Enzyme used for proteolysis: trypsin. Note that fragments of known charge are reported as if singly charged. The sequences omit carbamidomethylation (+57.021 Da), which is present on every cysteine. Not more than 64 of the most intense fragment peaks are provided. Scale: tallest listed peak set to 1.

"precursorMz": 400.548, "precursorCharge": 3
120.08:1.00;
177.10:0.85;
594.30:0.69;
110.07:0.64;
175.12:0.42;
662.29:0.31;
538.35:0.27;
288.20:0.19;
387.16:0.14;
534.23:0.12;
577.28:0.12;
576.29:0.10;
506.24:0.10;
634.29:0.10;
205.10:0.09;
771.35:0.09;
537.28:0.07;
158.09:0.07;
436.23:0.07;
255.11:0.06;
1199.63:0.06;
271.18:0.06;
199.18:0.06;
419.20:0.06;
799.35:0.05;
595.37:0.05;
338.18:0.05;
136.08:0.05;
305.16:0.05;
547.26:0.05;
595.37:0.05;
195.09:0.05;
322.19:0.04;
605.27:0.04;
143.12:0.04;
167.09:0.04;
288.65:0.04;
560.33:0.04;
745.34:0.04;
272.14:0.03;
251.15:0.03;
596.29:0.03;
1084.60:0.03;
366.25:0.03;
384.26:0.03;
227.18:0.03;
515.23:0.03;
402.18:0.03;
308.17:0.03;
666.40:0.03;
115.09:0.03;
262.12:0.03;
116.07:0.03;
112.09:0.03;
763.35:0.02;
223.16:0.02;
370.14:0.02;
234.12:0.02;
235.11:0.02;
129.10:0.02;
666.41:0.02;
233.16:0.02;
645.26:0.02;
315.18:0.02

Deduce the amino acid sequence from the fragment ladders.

Precursor at m/z 400.548 and 3+, hence neutral mass 1198.622 Da.

y-ion series, C-terminus onward, starting at 19.018 (water plus a proton):
y1 175.12: +156.10 = R
y2 288.20: +113.08 = L/I
y4 538.35: +250.15 = a gap that could be H + L/I
y5 595.37: +57.02 = G
y6 666.40: +71.03 = A
y? 1084.60: +418.20 = unidentified residues
Whole peptide (MH+) minus the last y ion: 115.03 = D

b series read N-terminus first; origin at a proton (1.007):
b2 272.14: +271.13 = a gap that could be D + R
b3 387.16: +115.02 = D
b4 534.23: +147.07 = F
b5 605.27: +71.04 = A
b6 662.29: +57.02 = G
b7 799.35: +137.06 = H
Whole peptide (MH+, less water) minus the last b ion: 382.27 = unidentified residues

Between the cleavages of b 272.14 and y 1084.60, by the precursor mass: 156.10 = R
Between the cleavages of b 799.35 and y 288.20, by the precursor mass: 113.09 = L/I

This spectrum was matched to DRDFAGHLLR, which has a computed mass of 1198.621 Da. The steps do not tell L from I, so the letters chosen there are not shown by the ladders.

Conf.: 99%
Identified fragments:
- 120.08: immonium F
- 110.07: immonium H
- 175.12: y(1)
- 662.29: b(6)
- 538.35: y(4)
- 288.20: y(2)
- 387.16: b(3)
- 534.23: b(4)
- 577.28: a(5)
- 506.24: a(4)
- 634.29: a(6)
- 771.35: a(7)
- 158.09: y(1)-NH3
- 255.11: b(2)-NH3
- 1199.63: precursor
- 271.18: y(2)-NH3
- 199.18: LL-CO internal
- 419.20: RDF internal
- 799.35: b(7)
- 595.37: y(5)
- 195.09: GH internal
- 605.27: b(5)
- 167.09: GH-CO internal
- 272.14: b(2)
- 251.15: HL internal
- 1084.60: y(9)
- 384.26: y(3)-NH3
- 227.18: LL internal
- 308.17: GHL internal
- 666.40: y(6)
- 112.09: immonium R-NH3
- 223.16: HL-CO internal
- 370.14: b(3)-NH3
- 645.26: b(6)-NH3